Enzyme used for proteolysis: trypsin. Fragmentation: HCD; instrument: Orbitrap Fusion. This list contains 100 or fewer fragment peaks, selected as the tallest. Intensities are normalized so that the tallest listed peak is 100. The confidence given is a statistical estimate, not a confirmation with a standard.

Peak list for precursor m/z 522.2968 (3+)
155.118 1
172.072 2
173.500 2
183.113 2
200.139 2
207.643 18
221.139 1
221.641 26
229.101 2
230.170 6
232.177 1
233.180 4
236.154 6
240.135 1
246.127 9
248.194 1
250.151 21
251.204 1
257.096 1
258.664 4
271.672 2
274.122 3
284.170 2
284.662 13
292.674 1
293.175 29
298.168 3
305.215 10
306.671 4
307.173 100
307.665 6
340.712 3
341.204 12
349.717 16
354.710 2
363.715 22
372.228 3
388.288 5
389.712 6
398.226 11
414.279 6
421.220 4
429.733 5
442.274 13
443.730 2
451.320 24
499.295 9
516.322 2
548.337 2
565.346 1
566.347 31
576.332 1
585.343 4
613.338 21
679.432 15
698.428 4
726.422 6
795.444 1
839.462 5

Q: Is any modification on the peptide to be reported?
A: Yes, it has a TMTpro tag on the N-terminus, carbamidomethylation on C5 and a TMTpro tag on K8.

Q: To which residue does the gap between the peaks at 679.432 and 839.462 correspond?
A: With a residue mass of 160.031, cysteine (C) with carbamidomethylation matches the gap of 160.030.

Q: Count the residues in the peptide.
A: Its length is 8 residues.

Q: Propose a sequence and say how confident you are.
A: [+304.2071]-HGNLC[+57.0215]LDK[+304.2071] (secure, 99%)

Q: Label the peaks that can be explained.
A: 172.072 -> internal GN | 221.641 -> b1++ | 246.127 -> internal LC[+57.0215]-CO | 250.151 -> b2++ | 274.122 -> internal LC[+57.0215] | 298.168 -> b3-H2O++ | 305.215 -> tag ion | 307.173 -> b3++ | 354.710 -> b4-H2O++ | 363.715 -> b4++ | 414.279 -> a1 | 442.274 -> b1 | 443.730 -> b5++ | 451.320 -> y1 | 499.295 -> b2 | 548.337 -> y2-H2O | 566.347 -> y2 | 585.343 -> a3 | 613.338 -> b3 | 679.432 -> y3 | 698.428 -> a4 | 726.422 -> b4 | 839.462 -> y4

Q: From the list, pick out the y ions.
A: y1, y2, y3 and y4.

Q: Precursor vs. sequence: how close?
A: The calculated m/z is 522.2969, so the error is -0.2 ppm.